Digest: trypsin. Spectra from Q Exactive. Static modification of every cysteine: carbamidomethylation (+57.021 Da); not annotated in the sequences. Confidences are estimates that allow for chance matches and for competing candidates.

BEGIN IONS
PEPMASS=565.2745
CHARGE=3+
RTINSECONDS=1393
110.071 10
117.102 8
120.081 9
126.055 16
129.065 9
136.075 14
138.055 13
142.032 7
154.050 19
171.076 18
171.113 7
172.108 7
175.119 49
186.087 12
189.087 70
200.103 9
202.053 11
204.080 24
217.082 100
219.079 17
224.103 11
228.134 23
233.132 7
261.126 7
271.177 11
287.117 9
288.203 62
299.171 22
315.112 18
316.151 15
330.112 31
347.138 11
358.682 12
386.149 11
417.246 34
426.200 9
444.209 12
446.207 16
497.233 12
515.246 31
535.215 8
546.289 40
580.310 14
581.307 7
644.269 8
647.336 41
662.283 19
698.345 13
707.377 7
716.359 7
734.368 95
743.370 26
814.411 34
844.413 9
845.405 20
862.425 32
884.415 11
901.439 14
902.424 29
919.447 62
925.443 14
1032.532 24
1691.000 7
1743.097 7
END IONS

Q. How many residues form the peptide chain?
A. A total of 15 residues.

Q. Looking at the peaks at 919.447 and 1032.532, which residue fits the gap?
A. Observed difference: 113.085. Matching residue: leucine or isoleucine (L/I). Residue mass: 113.084.

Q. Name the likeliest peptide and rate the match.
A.
- SEVQAM(ox)LGQSTEELR (0.99)

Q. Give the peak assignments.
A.
171.113 internal-LG
172.108 internal-QA-CO
175.119 y1
186.087 internal-GQ
189.087 a2
200.103 internal-QA
217.082 b2
219.079 internal-AM(ox)
228.134 internal-VQ
233.132 internal-M(ox)L-CO
261.126 internal-M(ox)L
271.177 y2-NH3
288.203 y2
299.171 internal-VQA
316.151 b3
347.138 internal-QAM(ox)
358.682 y6-H2O 2+
417.246 y3
426.200 b4-H2O
444.209 b4
446.207 internal-VQAM(ox)
497.233 b5-H2O
515.246 b5
546.289 y4
644.269 b6-H2O
647.336 y5
662.283 b6
716.359 y6-H2O
734.368 y6
844.413 y7-H2O
845.405 y7-NH3
862.425 y7
901.439 y8-H2O
902.424 y8-NH3
919.447 y8
1032.532 y9

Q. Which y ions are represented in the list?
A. y1, y2, y3, y4, y5, y6, y7, y8 and y9.

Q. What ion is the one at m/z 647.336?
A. The peak at m/z 647.336 is assigned to y5, which represents the last 5 residues (TEELR), charge 1+.